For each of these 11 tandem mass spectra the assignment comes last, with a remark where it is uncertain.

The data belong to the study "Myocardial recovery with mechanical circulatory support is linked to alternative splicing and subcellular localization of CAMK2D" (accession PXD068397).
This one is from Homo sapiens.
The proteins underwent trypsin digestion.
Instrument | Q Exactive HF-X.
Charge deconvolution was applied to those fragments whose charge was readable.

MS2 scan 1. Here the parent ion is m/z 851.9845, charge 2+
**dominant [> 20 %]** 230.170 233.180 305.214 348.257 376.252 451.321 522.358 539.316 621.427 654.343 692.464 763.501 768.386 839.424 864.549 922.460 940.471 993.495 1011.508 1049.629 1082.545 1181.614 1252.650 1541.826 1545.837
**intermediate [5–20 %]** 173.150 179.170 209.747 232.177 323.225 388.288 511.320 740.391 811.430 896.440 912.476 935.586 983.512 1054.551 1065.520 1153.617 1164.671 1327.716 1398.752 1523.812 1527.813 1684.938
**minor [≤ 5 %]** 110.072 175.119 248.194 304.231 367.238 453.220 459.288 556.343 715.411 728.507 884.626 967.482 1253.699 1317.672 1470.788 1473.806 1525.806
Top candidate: unidentified

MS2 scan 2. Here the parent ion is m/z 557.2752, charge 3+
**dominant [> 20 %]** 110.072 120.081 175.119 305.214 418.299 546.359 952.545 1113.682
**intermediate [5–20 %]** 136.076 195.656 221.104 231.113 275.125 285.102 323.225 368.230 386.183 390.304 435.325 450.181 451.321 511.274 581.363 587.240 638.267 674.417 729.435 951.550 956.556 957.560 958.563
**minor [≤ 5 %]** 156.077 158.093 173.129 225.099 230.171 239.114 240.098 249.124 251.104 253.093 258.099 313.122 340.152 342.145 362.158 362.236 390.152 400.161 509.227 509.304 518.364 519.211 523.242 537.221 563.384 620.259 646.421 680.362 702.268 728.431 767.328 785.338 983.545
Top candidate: no reliable match

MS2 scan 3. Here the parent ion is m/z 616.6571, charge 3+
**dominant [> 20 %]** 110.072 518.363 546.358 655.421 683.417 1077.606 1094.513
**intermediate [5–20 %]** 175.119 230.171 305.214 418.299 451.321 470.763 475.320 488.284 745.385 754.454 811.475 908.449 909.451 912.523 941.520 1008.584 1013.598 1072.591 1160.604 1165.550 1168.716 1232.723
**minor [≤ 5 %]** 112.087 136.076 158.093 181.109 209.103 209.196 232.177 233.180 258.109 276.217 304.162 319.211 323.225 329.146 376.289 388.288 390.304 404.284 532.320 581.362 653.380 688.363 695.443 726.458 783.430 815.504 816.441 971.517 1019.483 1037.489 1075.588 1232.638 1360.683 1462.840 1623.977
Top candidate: none found

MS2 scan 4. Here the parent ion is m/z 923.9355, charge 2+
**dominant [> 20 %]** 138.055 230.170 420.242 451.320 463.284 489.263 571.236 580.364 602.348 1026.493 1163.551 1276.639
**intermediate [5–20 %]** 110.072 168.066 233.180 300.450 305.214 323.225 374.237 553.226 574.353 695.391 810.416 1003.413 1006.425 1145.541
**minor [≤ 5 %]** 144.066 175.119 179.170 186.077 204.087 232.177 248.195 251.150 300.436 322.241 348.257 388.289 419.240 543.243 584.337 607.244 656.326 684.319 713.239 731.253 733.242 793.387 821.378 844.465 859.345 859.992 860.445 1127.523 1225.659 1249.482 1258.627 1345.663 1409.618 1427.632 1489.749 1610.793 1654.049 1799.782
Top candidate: unknown

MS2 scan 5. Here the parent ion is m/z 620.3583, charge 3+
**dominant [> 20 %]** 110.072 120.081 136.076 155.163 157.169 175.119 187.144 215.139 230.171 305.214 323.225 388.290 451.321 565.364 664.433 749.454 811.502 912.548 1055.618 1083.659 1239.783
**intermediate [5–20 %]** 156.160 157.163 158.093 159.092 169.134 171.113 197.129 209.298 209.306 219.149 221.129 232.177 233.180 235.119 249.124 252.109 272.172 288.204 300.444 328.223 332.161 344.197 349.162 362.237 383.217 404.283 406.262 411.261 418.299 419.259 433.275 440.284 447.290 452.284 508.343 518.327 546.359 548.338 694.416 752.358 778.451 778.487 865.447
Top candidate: no peptide assigned

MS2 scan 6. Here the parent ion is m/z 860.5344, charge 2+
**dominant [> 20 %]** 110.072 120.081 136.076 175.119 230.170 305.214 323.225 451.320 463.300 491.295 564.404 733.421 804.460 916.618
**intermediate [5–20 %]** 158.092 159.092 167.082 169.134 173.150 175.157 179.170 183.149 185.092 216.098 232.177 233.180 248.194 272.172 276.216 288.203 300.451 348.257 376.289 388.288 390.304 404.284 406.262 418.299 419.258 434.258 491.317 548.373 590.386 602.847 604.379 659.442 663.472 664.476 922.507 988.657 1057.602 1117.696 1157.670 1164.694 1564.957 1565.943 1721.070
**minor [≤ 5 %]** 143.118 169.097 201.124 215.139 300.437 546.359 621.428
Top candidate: (tmtpro)-WIEAGPVVLK(tmtpro)
How sure: good
Formula: C70[13C]14H136N14[15N]4O19 | Error: -2.2 ppm | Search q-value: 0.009 | Species: Homo sapiens
Identified fragments:
W immonium 159.092
intact tag 305.214
y1 451.320
a1 463.300
b1 491.295
y2 564.404
b2 604.379
y3 663.472
b3 733.421
b4 804.460
y6 916.618
b7 1057.602

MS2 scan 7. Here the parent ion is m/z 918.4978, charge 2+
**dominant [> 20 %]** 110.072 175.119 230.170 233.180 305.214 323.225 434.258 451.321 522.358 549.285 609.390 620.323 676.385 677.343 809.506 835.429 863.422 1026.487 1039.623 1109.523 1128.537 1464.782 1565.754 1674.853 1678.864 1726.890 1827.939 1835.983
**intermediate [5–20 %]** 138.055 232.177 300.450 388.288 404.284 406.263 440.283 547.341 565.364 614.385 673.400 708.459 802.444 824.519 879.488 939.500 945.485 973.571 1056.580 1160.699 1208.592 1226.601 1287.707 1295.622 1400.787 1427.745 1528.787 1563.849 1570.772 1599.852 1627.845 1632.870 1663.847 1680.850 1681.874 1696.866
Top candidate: unassigned

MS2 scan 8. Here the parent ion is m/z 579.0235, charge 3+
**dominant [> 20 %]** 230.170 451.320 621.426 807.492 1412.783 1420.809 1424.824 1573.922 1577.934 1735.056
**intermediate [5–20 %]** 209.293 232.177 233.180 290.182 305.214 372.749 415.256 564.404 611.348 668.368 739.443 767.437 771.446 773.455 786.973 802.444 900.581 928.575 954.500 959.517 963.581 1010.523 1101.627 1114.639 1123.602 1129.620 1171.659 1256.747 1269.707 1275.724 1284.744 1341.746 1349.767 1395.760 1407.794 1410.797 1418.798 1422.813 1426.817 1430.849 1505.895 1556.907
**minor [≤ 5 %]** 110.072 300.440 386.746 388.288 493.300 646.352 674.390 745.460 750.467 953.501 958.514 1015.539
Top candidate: none found

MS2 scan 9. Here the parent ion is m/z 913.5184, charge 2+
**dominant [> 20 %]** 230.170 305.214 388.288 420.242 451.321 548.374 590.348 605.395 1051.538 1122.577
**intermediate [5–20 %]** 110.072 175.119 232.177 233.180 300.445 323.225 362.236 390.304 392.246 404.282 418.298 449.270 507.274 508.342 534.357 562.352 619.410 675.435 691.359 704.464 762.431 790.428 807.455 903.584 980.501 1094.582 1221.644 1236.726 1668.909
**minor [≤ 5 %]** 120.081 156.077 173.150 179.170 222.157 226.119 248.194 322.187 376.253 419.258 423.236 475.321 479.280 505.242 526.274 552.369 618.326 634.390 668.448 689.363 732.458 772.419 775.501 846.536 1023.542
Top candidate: no confident match

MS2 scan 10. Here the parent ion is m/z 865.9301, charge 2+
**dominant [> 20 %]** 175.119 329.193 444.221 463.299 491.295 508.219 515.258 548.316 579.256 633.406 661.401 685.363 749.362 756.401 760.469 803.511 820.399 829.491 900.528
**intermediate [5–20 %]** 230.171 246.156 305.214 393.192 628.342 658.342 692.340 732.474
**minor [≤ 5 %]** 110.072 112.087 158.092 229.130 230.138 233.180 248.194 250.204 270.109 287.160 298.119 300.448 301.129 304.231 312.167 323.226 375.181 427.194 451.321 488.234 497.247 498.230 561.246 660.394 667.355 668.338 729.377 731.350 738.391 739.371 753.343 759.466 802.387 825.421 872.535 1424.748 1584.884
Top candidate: none found

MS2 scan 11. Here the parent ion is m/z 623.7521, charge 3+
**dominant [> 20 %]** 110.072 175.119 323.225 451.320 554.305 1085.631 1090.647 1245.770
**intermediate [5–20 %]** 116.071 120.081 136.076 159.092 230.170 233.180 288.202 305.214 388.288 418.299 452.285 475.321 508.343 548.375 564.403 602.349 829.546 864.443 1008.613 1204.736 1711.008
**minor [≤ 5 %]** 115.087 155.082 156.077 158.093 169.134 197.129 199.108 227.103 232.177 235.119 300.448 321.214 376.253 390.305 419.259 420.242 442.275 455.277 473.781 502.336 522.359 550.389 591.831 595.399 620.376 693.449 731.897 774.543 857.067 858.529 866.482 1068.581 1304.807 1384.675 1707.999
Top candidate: not identified